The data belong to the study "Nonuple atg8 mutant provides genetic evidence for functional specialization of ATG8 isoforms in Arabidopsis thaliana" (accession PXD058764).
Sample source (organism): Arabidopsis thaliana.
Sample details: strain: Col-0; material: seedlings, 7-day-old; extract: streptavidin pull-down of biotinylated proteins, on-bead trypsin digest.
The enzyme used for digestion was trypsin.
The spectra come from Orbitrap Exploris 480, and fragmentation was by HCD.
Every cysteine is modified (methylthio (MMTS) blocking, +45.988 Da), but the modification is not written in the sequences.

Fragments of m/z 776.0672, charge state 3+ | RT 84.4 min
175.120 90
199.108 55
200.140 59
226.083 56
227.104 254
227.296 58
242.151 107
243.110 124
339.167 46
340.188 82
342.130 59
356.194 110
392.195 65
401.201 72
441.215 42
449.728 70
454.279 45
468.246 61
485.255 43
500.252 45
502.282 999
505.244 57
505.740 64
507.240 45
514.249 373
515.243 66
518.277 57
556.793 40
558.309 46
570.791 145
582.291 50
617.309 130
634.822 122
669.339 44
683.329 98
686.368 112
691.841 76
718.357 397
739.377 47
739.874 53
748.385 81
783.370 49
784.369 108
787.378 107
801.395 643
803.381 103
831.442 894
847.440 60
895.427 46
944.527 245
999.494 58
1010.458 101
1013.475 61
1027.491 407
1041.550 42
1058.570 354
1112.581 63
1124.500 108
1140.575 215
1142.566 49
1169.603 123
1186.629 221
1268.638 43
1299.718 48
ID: QAK[Trimethyl]GMQDPEIQNILTDPVMR, 0.70
Fragment annotation: 175.120: y1; 502.282: y4; 617.309: y5; 718.357: y6; 831.442: y7; 944.527: y8; 1058.570: y9; 1186.629: y10; 1299.718: y11; 558.309: b5; 686.368: b6; 801.395: b7; 401.201: b7(2+); 449.728: b8(2+); 1027.491: b9; 514.249: b9(2+); 1140.575: b10; 570.791: b10(2+); 1268.638: b11; 634.822: b11(2+); 691.841: b12(2+); 748.385: b13(2+); 485.255: y4-NH3; 1041.550: y9-NH3; 1169.603: y10-NH3; 669.339: b6-NH3; 784.369: b7-NH3; 392.195: b7-H2O(2+); 441.215: b8-NH3(2+); 1010.458: b9-NH3; 505.244: b9-H2O(2+); 505.740: b9-NH3(2+); 683.329: b12-NH3(2+); 739.377: b13-H2O(2+); 739.874: b13-NH3(2+); 999.494: a9; 1112.581: a10; 199.108: int PE-CO; 227.104: int PE; 242.151: int IQ; 243.110: int QN; 340.188: int PEI; 342.130: int DPE; 356.194: int IQN; 468.246: int PEIQ; 582.291: int PEIQN